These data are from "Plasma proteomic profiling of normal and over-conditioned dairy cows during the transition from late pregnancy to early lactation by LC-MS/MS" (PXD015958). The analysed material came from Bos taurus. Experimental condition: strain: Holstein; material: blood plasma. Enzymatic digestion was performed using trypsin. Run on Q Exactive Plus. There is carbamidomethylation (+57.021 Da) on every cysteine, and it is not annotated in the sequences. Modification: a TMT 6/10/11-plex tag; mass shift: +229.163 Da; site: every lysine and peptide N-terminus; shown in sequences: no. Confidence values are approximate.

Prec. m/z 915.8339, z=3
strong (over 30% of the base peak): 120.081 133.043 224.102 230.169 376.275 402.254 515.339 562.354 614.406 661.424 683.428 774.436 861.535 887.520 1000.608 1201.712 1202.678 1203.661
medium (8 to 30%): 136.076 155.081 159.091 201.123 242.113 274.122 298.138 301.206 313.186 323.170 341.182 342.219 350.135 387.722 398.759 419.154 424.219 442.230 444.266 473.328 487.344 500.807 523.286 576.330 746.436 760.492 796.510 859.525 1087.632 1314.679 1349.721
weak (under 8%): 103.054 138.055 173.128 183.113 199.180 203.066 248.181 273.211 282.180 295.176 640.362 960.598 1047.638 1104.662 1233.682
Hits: not identified
Precursor neutral mass: 2744.480 Da